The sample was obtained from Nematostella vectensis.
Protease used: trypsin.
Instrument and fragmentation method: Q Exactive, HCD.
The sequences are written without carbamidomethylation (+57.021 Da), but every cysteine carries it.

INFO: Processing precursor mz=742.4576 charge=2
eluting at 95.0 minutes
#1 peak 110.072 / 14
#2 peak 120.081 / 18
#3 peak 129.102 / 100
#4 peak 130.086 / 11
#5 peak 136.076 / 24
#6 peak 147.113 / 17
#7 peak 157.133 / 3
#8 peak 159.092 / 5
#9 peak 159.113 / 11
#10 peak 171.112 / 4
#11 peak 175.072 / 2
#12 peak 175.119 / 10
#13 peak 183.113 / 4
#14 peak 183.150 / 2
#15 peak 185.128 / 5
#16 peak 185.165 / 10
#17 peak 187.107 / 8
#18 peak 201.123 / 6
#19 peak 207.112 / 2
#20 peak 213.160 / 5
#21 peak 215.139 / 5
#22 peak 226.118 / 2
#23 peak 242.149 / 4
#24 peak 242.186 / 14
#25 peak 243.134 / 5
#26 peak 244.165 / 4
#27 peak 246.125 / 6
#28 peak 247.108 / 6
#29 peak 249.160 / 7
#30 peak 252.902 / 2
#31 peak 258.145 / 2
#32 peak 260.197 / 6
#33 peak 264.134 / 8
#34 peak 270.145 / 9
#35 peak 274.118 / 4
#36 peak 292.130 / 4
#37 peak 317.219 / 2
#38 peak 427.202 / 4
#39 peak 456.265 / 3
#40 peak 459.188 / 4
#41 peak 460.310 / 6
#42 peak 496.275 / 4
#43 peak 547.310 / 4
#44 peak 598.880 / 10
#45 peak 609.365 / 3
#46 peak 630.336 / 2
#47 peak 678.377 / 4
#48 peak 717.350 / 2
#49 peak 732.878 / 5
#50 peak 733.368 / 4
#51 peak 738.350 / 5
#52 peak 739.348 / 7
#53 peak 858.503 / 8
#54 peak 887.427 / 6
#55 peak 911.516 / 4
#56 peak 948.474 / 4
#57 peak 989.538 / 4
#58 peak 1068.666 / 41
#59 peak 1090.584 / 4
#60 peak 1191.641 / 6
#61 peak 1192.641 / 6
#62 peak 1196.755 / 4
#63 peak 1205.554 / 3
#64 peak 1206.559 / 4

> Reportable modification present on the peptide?
No, nothing to report.

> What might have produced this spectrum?
  SSIKPDVLAISLIK (99%)

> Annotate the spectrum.
- y1, 147.113
- y2, 260.197
- y4, 460.310
- y10, 1068.666
- y11, 1196.755
- y11^2+, 598.880
- b2, 175.072
- b9, 911.516
- b9^2+, 456.265
- y1-18, 129.102
- y1-17, 130.086
- y2-18, 242.186
- b3-18, 270.145
- b5-17, 496.275
- b11-18^2+, 547.310
- internal-PDVLAI, 609.365

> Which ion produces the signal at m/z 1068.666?
Peak m/z 1068.666 -> y10: the last 10 residues (PDVLAISLIK), charge 1+.

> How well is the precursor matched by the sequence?
The theoretical m/z is 742.4583, which gives an error of -1.0 ppm.

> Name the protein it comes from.
Glycerol-3-phosphate dehydrogenase [NAD(+)] (NEMVEDRAFT_v1g240847, A7RUV1), residues 136 to 149.